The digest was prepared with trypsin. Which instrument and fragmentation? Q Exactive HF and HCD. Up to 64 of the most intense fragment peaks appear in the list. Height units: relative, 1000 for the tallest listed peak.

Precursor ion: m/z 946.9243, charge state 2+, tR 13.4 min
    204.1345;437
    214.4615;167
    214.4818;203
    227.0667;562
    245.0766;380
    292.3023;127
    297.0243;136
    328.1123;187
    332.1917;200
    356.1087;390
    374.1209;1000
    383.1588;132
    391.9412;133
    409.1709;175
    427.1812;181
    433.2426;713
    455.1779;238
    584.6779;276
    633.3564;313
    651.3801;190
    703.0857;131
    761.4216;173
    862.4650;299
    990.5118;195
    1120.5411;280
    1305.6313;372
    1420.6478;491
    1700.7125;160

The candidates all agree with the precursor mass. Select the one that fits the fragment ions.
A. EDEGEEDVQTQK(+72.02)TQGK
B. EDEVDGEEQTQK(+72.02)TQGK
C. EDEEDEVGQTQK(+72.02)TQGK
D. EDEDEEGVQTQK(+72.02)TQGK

Selected: B, EDEVDGEEQTQK(+72.02)TQGK. b and y ions matched to peaks: 9 for A, 11 for B, 9 for C and 9 for D.

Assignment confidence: strong, 90%
What each peak is:
204.1345: y2
332.1917: y3
433.2426: y4
633.3564: y5
761.4216: y6
862.4650: y7
990.5118: y8
1305.6313: y11
1420.6478: y12
245.0766: b2
374.1209: b3
227.0667: b2-18
356.1087: b3-18
455.1779: b4-18